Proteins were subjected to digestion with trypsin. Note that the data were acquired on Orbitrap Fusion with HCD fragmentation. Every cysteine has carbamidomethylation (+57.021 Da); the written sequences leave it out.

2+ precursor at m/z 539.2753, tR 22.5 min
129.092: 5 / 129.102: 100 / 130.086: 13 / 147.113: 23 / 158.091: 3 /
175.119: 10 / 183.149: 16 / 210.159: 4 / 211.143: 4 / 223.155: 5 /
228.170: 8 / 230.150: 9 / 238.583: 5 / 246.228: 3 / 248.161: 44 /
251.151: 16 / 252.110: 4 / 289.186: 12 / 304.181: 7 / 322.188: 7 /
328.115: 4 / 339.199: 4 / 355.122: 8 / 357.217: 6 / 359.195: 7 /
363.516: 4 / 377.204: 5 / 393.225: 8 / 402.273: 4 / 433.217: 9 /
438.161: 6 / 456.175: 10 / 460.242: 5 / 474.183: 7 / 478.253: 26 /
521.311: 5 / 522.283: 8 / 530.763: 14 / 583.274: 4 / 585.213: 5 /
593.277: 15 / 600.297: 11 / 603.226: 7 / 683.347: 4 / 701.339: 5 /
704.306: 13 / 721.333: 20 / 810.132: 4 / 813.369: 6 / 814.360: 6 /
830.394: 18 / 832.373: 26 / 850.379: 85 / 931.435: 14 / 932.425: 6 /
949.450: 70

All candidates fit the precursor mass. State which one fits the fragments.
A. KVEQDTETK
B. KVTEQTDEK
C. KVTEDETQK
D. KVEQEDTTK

A (KVEQDTETK).

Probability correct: 0.99
Peaks accounted for:
y1-H2O 129.102
y1-NH3 130.086
y1 147.113
b2-H2O 210.159
b2-NH3 211.143
b2 228.170
y2-H2O 230.150
y2 248.161
b3-H2O 339.199
b3 357.217
y3-H2O 359.195
y3 377.204
y4-H2O 460.242
EQDT internal 474.183
y4 478.253
precursor-NH3++ 530.763
b5-NH3 583.274
y5 593.277
b5 600.297
b6-H2O 683.347
b6 701.339
y6-NH3 704.306
y6 721.333
b7-NH3 813.369
b7 830.394
y7-H2O 832.373
y7 850.379
b8 931.435
y8-NH3 932.425
y8 949.450